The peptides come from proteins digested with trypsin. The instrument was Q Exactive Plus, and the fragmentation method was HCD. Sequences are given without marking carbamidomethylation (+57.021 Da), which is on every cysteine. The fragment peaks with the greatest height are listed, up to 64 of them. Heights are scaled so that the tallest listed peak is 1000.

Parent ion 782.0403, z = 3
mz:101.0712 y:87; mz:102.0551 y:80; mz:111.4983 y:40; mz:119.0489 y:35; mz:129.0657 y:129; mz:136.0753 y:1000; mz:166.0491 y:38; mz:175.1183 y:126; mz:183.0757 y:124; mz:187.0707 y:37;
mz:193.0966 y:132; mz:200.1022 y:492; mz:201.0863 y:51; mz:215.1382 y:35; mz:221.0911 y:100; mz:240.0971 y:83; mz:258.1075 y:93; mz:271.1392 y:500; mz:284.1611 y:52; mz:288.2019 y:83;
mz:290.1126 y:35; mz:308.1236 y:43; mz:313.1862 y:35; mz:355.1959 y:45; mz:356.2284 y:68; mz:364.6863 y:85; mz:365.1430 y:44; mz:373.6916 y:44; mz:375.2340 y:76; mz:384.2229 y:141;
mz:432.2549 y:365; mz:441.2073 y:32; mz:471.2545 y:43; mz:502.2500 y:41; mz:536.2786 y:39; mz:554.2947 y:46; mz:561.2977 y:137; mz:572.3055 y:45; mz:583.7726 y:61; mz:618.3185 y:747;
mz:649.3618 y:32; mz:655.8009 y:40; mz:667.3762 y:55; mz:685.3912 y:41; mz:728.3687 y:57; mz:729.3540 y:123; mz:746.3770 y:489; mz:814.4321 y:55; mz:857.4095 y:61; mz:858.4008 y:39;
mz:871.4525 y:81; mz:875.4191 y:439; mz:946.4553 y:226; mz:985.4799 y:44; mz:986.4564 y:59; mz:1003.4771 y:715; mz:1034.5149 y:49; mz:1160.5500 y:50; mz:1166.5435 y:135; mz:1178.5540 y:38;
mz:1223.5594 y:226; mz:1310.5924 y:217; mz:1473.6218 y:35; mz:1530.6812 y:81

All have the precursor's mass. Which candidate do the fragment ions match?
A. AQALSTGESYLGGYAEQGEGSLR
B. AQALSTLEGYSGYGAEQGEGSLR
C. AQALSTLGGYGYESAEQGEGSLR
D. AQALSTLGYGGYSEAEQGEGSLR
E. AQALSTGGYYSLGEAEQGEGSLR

B, sequence AQALSTLEGYSGYGAEQGEGSLR. Count the b and y ions that match: 20 for A, 26 for B, 16 for C, 16 for D and 16 for E.

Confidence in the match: very strong, 99%
Assigned peaks: 101.0712: immonium Q | 102.0551: immonium E | 129.0657: internal GA | 136.0753: immonium Y | 175.1183: y1 | 183.0757: b2-NH3 | 187.0707: internal EG | 193.0966: internal GY-CO | 200.1022: b2 | 201.0863: internal AE | 215.1382: internal TL | 221.0911: internal GY | 240.0971: internal EQ-H2O | 258.1075: internal EQ | 271.1392: b3 | 288.2019: y2 | 290.1126: internal GYS-H2O | 308.1236: internal GYS | 313.1862: internal QAL | 356.2284: a4 | 364.6863: y7-H2O^2+ | 365.1430: internal GYSG | 373.6916: y7^2+ | 375.2340: y3 | 384.2229: b4 | 432.2549: y4 | 471.2545: b5 | 554.2947: b6-H2O | 561.2977: y5 | 572.3055: b6 | 583.7726: y11^2+ | 618.3185: y6 | 655.8009: y13^2+ | 667.3762: b7-H2O | 685.3912: b7 | 728.3687: y7-H2O | 729.3540: y7-NH3 | 746.3770: y7 | 814.4321: b8 | 857.4095: y8-H2O | 871.4525: b9 | 875.4191: y8 | 946.4553: y9 | 986.4564: y10-NH3 | 1003.4771: y10 | 1034.5149: b10 | 1160.5500: b12-H2O | 1166.5435: y11 | 1223.5594: y12 | 1310.5924: y13 | 1530.6812: y15